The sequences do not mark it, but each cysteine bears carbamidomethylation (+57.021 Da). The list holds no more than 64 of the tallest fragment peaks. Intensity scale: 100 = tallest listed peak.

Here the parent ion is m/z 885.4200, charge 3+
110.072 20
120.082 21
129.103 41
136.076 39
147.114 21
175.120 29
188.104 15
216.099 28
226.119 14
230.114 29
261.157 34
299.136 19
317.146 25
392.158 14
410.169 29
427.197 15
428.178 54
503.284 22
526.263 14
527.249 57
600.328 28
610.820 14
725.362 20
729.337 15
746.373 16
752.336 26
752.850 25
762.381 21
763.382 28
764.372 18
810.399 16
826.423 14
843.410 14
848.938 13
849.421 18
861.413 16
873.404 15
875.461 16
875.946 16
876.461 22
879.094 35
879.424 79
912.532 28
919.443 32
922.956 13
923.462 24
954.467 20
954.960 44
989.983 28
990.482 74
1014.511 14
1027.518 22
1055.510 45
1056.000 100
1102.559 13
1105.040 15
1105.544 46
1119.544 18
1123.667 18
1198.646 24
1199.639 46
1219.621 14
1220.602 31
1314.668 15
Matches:
#1 QSTQVMAASMSAFDPLKN(deam)QDEINK: 0.95
Formula: C111H180N30O41S2
Precursor mass error: +0.7 ppm
Intensity explained: 55%
Bonds covered: 15 of 23
From protein: Protein TFG (TFG, Q92734)
Position in protein: 156-179
Measured neutral mass: 2653.238 Da
Order not shown by the fragments: Q1-S2, S9-M10, S11-F13, L16-K17, Q19-D20, E21-I22
Marked peaks:
* 120.08 = Imm-F
* 129.10 = y1-H2O
* 147.11 = y1
* 188.10 = a2
* 216.10 = b2
* 230.11 = internal TQ
* 261.16 = y2
* 299.14 = b3-H2O
* 317.15 = b3
* 427.20 = b4-H2O
* 428.18 = b4-NH3
* 503.28 = y4
* 526.26 = b5-H2O
* 527.25 = b5-NH3
* 600.33 = y10(2+)
* 729.34 = b7-NH3
* 746.37 = y6
* 810.40 = y14(2+)
* 861.41 = y7
* 879.42 = precursor-H2O(3+)
* 919.44 = y16(2+)
* 954.96 = b18(2+)
* 990.48 = y18(2+)
* 1056.00 = y19(2+)
* 1102.56 = y9
* 1105.54 = y20(2+)
* 1199.64 = y10
* 1314.67 = y11

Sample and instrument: This sample is of Homo sapiens origin. Proteins were subjected to digestion with trypsin. Peptide fragmentation: HCD.